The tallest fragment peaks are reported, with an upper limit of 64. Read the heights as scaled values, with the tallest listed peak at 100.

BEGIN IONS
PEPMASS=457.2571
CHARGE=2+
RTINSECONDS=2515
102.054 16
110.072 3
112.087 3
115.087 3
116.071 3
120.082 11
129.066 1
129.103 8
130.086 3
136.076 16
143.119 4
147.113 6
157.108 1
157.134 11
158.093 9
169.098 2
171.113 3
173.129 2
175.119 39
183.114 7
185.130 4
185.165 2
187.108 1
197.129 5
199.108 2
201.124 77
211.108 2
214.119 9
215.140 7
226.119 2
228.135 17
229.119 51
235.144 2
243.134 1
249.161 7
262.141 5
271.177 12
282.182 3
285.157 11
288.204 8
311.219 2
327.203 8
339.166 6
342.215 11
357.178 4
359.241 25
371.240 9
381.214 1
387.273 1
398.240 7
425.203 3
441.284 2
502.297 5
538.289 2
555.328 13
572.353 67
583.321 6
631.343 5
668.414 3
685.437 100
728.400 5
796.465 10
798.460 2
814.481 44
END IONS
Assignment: IYVLYDK [0.90]
Elemental formula: C45H68N8O12; Monoisotopic mass: 912.4957 Da; Cleavages seen: 4 of 6; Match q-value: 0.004; Source protein: Uncharacterized protein (HMPREF9195_01318, A0AA87NPZ7); Residues the ladder does not order: I1-V3
Marked peaks: y1-H2O = 129.103; y1-NH3 = 130.086; Imm-Y = 136.076; y1 = 147.113; a2 = 249.161; y2 = 262.141; y3 = 425.203; y4 = 538.289

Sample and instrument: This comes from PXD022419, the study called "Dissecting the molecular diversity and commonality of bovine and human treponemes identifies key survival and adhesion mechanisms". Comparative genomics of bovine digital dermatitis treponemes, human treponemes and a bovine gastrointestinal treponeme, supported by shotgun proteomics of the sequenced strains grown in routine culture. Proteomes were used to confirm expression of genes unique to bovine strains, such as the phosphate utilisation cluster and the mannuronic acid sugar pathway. Conditions of this sample: organism: Treponema sp. T19; material: cell pellet. The protein sample was treated with trypsin for digestion. These spectra were measured on Q Exactive.